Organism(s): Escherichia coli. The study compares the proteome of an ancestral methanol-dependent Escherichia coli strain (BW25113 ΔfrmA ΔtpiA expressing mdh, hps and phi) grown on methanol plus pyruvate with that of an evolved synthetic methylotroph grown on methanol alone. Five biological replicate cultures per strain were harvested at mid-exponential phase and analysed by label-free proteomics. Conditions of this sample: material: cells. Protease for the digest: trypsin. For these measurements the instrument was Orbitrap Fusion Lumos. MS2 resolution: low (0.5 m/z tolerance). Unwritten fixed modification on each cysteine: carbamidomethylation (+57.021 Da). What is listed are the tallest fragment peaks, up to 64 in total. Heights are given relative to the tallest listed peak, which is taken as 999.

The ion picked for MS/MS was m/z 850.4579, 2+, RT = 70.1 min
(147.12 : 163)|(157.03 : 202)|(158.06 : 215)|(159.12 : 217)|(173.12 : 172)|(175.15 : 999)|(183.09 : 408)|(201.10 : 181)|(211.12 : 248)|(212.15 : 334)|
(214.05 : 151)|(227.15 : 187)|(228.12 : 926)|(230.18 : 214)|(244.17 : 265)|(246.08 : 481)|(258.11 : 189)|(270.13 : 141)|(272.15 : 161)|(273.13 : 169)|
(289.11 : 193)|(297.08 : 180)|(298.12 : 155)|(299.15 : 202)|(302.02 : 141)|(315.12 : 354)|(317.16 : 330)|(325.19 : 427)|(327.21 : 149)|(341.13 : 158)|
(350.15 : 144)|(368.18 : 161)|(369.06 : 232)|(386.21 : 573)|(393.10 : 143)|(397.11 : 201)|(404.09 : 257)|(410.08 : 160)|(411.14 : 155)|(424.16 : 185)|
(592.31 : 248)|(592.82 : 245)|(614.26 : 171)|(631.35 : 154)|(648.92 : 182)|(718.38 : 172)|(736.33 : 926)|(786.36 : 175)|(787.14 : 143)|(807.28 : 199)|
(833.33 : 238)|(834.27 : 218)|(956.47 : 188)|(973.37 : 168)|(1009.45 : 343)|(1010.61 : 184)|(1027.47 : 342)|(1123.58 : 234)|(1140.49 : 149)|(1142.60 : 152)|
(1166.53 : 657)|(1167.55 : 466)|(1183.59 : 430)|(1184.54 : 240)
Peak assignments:
175.15 y1+
631.35 y5+
973.37 y8+
1183.59 y10+
592.31 y10++
648.92 y11++
246.08 b3+
317.16 b4+
404.09 b5+
614.26 b7+
1140.49 b12+
956.47 y8-NH3+
157.03 b2-H2O+
228.12 b3-H2O+
299.15 b4-H2O+
386.21 b5-H2O+
1123.58 b12-NH3+
147.12 a2+
289.11 a4+
158.06 y1-NH3+ or b2-NH3+
1184.54 y10+ isotope
Interpretation: SSAASIPLNVEAQTRR, probability 0.99
Modifications: none
Mass error: -0.0 ppm
Backbone bonds with an ion: 9 of 15
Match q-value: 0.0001
From protein: L-cystine transporter TcyP (tcyP, P77529)
Protein positions: 308-323
Organism: Escherichia coli
Residues whose order the peaks leave open: S1-A3, N9-E11, Q13-R15